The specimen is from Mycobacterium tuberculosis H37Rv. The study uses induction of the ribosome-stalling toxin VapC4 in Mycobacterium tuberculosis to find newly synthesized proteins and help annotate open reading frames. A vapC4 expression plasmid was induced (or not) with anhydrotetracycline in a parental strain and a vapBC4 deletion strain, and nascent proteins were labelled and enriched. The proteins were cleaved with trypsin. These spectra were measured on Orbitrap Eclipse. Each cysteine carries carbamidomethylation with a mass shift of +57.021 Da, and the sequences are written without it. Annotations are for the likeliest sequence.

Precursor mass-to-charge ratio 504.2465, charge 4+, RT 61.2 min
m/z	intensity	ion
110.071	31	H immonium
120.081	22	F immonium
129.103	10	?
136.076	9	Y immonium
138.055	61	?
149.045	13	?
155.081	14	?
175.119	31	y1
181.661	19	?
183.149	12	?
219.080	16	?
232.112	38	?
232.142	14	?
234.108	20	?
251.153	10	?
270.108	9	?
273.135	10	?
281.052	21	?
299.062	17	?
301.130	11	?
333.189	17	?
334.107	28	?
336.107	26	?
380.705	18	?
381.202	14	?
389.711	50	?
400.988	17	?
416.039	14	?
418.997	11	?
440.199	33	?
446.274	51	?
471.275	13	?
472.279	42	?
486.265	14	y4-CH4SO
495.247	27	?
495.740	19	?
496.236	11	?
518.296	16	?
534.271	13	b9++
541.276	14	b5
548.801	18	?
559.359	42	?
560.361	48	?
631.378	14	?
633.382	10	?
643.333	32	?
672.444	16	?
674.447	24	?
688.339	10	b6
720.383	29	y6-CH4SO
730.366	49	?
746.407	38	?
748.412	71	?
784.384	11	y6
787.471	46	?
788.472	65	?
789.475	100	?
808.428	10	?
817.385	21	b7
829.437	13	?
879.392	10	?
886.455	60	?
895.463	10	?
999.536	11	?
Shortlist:
1. SERPAFELHYPHM[Oxidation]VER (90%)
Molecular formula: C89H132N26O26S; Error: +2.1 ppm; Explained intensity: 13%; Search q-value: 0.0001
Probable second peptide in the scan: AM[Oxidation]DLILTGR (2+, m/z 503.27): 219.080 = b2, 232.142 = y2, 333.189 = y3, 334.107 = b3, 446.274 = y4, 559.359 = y5, 672.444 = y6, 787.471 = y7